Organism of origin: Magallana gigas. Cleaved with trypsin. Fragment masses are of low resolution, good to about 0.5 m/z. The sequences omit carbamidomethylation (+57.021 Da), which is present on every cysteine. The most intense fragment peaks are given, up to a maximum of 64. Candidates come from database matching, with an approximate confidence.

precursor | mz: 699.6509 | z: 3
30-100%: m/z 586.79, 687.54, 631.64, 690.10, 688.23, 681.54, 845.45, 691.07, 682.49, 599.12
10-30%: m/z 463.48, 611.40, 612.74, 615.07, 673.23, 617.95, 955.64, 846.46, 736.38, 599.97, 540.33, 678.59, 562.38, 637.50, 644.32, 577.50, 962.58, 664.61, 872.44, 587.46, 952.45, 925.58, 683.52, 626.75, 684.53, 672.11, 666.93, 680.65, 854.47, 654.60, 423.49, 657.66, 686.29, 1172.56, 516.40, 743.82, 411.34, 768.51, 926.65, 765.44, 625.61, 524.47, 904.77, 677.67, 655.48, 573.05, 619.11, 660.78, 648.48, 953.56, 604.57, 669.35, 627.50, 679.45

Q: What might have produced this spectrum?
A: RFPGYDSENGEFSAEVHR
Est. probability: 99%

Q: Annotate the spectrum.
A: 411.34 -> y3, 423.49 -> y7(2+), 516.40 -> y9(2+), 540.33 -> y4, 562.38 -> b10(2+), 611.40 -> y5, 626.75 -> b11(2+), 681.54 -> y12(2+), 736.38 -> b6, 743.82 -> b13(2+), 845.45 -> y7, 846.46 -> y7 iso1, 952.45 -> b8, 953.56 -> b8 iso1